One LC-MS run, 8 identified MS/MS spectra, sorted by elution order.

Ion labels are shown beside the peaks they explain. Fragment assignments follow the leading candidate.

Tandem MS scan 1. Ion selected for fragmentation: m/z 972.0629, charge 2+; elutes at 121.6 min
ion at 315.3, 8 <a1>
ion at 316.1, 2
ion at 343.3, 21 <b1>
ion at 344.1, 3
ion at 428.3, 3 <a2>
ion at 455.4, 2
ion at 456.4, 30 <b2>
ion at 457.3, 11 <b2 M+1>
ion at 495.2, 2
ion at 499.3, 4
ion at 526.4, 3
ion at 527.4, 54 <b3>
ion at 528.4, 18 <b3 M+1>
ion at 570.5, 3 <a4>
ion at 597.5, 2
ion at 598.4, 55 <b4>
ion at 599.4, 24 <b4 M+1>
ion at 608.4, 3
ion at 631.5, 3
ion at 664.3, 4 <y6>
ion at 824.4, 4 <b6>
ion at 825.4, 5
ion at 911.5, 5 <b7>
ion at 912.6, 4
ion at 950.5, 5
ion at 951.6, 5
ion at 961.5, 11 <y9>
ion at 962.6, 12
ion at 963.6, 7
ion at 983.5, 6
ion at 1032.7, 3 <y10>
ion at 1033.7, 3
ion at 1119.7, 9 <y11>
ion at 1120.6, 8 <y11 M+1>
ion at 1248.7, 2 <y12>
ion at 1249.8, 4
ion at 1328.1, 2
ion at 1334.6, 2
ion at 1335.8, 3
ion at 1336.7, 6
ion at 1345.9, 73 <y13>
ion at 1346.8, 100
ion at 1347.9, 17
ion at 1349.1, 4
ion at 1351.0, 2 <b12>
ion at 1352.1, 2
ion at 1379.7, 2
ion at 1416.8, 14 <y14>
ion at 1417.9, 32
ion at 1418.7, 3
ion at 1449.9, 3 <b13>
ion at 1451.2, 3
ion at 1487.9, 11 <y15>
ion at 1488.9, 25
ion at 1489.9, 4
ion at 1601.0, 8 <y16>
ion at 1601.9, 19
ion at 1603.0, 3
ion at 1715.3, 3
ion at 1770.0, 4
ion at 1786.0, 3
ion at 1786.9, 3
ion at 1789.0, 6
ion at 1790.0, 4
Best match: (+229.16)-LLAAPESAPTVAVYGVR (confident, 99%)

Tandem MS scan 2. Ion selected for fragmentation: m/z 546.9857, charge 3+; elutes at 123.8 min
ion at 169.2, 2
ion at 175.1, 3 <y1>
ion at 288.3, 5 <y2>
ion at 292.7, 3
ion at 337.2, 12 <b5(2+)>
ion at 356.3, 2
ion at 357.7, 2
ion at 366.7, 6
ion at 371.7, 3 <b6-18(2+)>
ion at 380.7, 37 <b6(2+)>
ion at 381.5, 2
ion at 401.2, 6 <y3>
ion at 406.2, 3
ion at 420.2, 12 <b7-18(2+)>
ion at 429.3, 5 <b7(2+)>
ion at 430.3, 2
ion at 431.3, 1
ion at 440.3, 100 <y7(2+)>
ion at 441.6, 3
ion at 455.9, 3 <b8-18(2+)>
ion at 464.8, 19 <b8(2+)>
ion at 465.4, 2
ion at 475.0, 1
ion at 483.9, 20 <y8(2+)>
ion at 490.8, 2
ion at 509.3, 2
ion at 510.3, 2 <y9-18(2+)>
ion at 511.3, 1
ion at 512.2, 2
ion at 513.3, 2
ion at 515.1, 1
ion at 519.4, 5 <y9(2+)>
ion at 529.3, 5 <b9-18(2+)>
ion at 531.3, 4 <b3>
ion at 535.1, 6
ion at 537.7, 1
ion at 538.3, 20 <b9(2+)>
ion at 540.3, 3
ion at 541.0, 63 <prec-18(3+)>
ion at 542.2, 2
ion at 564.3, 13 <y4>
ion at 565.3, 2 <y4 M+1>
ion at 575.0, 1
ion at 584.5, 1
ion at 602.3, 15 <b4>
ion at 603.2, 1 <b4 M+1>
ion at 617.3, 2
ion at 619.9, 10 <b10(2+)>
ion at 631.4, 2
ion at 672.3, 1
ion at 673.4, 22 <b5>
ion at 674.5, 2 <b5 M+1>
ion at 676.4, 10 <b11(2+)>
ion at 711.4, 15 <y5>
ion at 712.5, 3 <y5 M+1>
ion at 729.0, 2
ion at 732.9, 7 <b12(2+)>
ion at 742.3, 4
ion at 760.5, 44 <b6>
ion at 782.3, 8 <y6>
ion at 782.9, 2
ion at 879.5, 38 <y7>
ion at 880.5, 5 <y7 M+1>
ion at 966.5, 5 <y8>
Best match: (+229.16)-TVTAASPAFYLLR (confident, 99%)

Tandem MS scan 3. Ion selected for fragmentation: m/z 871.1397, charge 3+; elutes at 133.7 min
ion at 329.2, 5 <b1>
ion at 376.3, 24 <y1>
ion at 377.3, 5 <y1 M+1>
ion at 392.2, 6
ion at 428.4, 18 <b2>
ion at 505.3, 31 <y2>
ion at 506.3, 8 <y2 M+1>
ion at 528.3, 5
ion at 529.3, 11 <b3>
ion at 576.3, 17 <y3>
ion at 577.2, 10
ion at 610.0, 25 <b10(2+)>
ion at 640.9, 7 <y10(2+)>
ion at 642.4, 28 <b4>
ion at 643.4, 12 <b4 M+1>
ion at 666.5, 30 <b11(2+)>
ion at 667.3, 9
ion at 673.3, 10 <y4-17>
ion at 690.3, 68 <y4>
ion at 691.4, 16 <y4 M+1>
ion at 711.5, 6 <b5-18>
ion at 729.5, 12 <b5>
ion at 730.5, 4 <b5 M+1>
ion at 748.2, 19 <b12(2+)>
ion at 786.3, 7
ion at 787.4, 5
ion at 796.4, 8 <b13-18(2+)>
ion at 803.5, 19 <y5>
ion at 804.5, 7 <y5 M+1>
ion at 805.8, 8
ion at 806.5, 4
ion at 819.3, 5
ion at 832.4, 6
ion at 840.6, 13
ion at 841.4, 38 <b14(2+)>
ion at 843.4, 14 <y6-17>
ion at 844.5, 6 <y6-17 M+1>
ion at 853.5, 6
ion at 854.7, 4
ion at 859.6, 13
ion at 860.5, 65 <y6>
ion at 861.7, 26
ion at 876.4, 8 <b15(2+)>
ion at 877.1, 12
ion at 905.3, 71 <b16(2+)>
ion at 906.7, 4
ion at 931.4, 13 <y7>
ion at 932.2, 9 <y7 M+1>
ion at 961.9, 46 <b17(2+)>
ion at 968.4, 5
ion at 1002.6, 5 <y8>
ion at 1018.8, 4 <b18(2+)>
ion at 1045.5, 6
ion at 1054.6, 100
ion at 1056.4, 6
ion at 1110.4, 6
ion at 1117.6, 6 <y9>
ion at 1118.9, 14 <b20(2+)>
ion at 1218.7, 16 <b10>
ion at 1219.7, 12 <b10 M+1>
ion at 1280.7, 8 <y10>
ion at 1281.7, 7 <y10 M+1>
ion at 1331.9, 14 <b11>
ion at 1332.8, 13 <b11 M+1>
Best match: (+229.16)-VVTISGPDGYIYDAAGLNAEK(+229.16) (confident, 99%)

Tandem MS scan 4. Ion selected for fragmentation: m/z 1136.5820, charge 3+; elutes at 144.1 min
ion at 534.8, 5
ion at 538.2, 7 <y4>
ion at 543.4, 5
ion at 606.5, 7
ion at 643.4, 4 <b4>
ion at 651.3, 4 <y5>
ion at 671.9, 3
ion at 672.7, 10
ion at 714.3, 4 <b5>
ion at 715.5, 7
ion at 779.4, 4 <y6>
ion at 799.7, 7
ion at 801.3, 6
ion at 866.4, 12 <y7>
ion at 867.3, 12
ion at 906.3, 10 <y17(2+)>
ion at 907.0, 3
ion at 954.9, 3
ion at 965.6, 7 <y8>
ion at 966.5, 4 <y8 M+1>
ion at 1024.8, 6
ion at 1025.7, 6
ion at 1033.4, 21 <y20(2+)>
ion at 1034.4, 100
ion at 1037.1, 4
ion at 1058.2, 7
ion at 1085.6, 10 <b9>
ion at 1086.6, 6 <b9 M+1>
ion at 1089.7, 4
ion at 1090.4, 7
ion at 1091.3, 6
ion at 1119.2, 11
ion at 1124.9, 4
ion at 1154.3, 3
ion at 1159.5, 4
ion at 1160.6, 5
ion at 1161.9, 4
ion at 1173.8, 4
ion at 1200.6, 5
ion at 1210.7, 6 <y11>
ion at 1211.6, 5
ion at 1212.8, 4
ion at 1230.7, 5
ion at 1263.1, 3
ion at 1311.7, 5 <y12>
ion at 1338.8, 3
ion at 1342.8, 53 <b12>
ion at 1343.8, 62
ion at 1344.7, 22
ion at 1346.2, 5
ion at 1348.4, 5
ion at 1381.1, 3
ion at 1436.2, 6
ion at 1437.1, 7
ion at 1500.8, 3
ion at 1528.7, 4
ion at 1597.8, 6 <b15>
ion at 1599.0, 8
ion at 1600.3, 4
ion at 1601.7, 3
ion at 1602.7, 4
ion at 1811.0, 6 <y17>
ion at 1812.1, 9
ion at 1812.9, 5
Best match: (+229.16)-ANDLAGNSISGLPGTPITTSTGGMVSQITFDR (probable, 90%)

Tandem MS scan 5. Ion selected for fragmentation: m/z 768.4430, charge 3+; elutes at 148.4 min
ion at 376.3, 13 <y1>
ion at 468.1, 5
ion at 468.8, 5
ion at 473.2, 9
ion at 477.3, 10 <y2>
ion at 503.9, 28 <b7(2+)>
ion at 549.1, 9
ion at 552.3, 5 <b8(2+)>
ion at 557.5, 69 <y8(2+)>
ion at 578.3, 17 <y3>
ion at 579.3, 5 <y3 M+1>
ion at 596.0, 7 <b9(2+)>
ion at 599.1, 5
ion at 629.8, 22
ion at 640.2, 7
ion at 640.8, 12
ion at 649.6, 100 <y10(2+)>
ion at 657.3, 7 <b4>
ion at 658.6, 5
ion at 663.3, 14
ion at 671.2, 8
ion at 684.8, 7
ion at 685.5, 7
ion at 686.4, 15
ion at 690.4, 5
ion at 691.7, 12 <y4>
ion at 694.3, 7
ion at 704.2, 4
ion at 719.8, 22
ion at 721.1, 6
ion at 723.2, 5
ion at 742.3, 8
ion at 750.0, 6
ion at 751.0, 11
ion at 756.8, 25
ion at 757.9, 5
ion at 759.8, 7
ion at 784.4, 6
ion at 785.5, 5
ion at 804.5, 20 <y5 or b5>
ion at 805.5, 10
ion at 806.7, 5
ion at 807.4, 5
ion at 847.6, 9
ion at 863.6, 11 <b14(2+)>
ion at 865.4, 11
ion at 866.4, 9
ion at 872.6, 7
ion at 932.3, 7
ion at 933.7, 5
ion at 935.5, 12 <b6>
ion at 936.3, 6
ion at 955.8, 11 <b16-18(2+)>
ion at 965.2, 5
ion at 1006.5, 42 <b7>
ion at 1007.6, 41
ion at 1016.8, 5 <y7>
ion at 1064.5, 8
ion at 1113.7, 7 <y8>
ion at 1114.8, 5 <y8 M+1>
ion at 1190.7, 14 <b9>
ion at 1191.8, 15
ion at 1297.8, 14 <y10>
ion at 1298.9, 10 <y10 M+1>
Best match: (+229.16)-IQSVFMAPSPPDLLTTK(+229.16) (confident, 99%)

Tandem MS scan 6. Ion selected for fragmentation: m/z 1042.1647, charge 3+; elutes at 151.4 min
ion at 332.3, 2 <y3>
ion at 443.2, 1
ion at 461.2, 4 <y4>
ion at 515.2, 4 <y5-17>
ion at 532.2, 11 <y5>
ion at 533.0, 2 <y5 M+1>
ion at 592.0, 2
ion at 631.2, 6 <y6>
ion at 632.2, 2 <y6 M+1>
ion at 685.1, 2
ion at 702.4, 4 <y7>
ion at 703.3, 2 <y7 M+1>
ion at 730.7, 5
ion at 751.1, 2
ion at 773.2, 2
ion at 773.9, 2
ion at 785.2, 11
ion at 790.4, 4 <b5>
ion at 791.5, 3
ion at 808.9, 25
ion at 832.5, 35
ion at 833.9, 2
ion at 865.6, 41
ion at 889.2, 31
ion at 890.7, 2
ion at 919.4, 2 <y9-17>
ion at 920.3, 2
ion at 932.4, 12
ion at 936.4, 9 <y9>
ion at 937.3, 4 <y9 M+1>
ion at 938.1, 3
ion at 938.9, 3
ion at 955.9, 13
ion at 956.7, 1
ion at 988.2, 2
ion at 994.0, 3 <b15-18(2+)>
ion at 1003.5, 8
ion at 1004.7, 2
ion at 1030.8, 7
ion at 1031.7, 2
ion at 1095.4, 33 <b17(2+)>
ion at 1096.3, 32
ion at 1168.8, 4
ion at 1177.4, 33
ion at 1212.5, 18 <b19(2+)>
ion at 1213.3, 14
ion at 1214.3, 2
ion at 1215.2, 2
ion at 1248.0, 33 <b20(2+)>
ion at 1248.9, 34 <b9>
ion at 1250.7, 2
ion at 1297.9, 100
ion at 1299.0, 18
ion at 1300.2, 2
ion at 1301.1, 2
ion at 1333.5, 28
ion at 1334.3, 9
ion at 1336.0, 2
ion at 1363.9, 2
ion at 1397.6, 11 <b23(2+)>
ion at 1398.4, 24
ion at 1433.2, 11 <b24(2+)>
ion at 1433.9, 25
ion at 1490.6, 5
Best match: (+229.16)-YAQVVPEMTDHPDYEAIYAAVAEANQ (confident, 99%)

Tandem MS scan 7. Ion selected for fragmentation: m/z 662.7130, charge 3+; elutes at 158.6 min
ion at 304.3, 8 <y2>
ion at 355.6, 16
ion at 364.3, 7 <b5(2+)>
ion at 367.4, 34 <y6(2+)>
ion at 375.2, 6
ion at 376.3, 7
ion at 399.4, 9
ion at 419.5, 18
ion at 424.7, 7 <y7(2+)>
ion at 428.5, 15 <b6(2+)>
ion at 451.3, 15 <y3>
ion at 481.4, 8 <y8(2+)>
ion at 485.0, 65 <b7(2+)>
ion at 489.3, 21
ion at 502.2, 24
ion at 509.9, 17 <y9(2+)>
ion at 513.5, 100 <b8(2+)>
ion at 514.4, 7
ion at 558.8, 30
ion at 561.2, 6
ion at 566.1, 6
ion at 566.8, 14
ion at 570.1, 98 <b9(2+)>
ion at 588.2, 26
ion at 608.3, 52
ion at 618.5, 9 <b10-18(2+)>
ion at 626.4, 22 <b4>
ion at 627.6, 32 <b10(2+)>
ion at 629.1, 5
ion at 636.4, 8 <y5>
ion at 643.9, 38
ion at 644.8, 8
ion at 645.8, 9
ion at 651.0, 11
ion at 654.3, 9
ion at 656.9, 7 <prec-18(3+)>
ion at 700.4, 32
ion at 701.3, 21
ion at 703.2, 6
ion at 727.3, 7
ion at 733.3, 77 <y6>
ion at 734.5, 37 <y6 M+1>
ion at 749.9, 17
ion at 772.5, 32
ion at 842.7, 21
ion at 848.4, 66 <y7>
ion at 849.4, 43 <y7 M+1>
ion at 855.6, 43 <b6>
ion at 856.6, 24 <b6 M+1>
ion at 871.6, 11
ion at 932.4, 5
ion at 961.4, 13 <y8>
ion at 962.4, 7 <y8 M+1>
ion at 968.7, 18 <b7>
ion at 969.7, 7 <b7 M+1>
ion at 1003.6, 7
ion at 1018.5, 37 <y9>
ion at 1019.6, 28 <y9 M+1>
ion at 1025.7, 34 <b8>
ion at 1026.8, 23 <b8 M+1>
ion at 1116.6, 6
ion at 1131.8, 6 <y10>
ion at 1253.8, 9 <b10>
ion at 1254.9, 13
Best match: (+229.16)-LGLLTQLGIDPGQFER (confident, 99%)

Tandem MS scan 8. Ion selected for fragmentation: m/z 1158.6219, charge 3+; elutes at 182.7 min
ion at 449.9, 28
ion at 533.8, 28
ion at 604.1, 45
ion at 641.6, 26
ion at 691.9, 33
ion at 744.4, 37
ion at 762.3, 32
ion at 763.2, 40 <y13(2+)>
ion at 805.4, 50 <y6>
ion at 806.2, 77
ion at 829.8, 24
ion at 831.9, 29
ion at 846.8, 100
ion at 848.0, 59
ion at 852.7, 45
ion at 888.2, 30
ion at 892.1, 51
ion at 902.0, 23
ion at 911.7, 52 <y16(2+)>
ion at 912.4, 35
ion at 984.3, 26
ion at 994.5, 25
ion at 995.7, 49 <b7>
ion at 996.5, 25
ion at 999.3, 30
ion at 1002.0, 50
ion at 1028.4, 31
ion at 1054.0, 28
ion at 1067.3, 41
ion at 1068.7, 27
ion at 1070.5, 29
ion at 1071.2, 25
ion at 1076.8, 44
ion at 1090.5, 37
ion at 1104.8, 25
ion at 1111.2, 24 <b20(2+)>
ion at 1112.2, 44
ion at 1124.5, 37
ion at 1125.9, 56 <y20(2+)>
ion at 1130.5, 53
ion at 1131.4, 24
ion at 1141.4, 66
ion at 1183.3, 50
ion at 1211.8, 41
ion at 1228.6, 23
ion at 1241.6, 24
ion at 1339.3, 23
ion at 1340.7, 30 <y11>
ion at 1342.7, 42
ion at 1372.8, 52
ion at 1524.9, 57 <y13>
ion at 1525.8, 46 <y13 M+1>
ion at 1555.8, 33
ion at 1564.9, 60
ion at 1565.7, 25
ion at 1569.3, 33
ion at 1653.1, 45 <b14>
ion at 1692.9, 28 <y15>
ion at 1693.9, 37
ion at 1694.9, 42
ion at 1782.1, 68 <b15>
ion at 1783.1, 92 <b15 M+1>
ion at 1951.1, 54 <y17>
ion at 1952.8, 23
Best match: (+229.16)-LLLNQIAAGTLDAEEPAPSSLSTFLQNFQR (probable, 90%)

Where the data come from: Taxonomy: Paratrimastix pyriformis. The sample: material: cells; tmt channels: differential centrifugation subcellular fractions (LOPIT). Digestion protease: trypsin. Mass spectrometer: Orbitrap Fusion. Fragmentation method: CID. Fragment m/z values are accurate only to about 0.5.